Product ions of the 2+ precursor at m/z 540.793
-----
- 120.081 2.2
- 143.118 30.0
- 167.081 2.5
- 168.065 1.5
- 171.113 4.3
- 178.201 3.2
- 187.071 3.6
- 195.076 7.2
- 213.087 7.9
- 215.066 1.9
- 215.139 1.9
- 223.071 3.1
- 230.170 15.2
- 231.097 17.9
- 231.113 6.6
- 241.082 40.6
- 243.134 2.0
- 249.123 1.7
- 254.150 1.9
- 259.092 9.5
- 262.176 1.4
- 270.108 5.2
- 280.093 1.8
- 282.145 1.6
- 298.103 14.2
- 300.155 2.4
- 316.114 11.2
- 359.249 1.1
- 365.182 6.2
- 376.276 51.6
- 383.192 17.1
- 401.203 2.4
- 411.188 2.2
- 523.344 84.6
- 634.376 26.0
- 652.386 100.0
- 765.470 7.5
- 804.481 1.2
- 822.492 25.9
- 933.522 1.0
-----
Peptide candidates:
#1 EEGIEFK(+229.16) (very high)
Modifications: a TMT 6/10/11-plex tag on K7 | Explained intensity: 86% | From protein: Dihydrolipoyl dehydrogenase, mitochondrial (Dld, O08749) | Location: 411-417 | Order taken from the database: none
Peaks accounted for:
* 120.081 = imm(F)
* 143.118 = internal-GI-CO
* 171.113 = internal-GI
* 187.071 = internal-EG
* 215.139 = internal-IE-CO
* 230.170 = cleaved tag
* 231.097 = a2
* 241.082 = b2-H2O
* 243.134 = internal-IE
* 259.092 = b2
* 282.145 = internal-EGI-H2O
* 298.103 = b3-H2O
* 300.155 = internal-EGI
* 316.114 = b3
* 359.249 = y1-NH3
* 376.276 = y1
* 411.188 = b4-H2O
* 523.344 = y2
* 634.376 = y3-H2O
* 652.386 = y3
* 765.470 = y4
* 804.481 = y5-H2O
* 822.492 = y5
* 933.522 = y6-H2O

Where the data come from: Sampled organism(s): Mus musculus. Conditions of this sample: run type: fraction series; material: liver; genotype: Hlcs floxed; time: 24 h fasted; tmt mix: eGFP-injected control and iCre-injected Hlcs liver knockout; fraction: 4. The protein sample was treated with trypsin for digestion. Instrument = Orbitrap Fusion Lumos; fragmentation = HCD.